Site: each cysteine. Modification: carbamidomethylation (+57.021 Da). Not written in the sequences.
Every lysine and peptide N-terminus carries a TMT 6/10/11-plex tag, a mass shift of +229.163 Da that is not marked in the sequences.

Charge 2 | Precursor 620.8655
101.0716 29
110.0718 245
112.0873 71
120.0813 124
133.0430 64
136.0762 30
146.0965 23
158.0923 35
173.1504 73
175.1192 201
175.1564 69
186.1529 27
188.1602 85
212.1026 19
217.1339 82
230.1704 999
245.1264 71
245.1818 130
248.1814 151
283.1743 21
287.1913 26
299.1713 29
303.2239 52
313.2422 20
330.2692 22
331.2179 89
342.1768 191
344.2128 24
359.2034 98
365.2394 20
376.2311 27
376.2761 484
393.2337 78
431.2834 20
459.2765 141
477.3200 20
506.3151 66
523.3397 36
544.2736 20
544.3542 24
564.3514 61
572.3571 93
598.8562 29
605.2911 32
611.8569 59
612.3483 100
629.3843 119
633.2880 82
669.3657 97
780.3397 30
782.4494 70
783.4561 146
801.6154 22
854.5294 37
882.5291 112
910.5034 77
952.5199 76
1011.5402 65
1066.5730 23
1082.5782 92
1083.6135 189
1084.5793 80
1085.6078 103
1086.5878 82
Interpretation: TQLGPGVPSR (confidence 0.99)
Modified residues: only the fixed ones; Elemental formula: C51[13C]4H94N15[15N]O16; Precursor error: +2.1 ppm; Termini: one end was not made by the enzyme; Order not shown by the fragments: P5-G6, P8-S9
Annotated peaks: 175.1192 y1 +R; 359.2034 y3 +PS; 612.3483 y6 +PGV; 669.3657 y7 +G; 782.4494 y8 +L; 910.5034 y9 +Q; 331.2179 b1 +T; 459.2765 b2 +Q; 572.3571 b3 +L; 629.3843 b4 +G; 783.4561 b6 +PG; 882.5291 b7 +V; 158.0923 y1-NH3; 245.1264 y2-NH3; 342.1768 y3-NH3; 303.2239 a1; 431.2834 a2; 854.5294 a7; 611.8569 p-H2O^2; 212.1026 int. GPG; 299.1713 int. QLG; 101.0716 Q immonium; 112.0873 R-NH3 immonium; 230.1704 intact tag

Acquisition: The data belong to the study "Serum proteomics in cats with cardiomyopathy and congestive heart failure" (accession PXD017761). Derived from Felis catus. The sample: material: serum. The protease here was trypsin. The mass spectrometer used for acquisition was Q Exactive.